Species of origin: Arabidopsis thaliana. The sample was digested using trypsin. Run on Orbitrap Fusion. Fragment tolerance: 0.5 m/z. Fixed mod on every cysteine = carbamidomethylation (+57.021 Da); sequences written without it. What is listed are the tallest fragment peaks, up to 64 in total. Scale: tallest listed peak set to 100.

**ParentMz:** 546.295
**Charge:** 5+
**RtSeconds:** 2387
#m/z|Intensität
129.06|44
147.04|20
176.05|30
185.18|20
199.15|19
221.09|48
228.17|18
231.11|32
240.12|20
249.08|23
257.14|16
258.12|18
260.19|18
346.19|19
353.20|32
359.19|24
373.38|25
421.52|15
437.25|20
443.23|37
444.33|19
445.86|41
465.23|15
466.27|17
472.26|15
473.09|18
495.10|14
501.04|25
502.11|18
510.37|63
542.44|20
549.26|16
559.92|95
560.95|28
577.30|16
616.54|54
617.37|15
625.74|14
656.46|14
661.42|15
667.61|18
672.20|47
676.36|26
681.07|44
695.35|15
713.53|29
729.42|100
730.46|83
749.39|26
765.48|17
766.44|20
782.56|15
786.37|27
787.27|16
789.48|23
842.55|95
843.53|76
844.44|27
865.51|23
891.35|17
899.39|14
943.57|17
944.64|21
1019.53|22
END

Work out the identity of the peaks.
559.92 = y10^2; 510.37 = y9^2; 616.54 = y11^2; 129.06 = y1-H2O or b2^2; 681.07 = y12^2; 445.86 = y8^2; 443.23 = y4; 353.20 = b3-NH3; 1019.53 = y9; 147.04 = y1; 766.44 = b7-NH3; 240.12 = b2-NH3; 346.19 = y3; 258.12 = y2-NH3; 765.48 = b7-H2O; 466.27 = b4-NH3; 257.14 = b2; 465.23 = b4-H2O

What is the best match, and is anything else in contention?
{"QQLLGQDKIDEVELVEGRPHPAQK": 0.99}

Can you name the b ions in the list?
b2.

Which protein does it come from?
16S rRNA processing protein RimM family (C24_LOCUS24707, A0A5S9YCN4), residues 119 to 142 (not unique: other genes encoding it, 3).

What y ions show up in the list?
y1, y3, y4, y8, y9, y10, y11 and y12.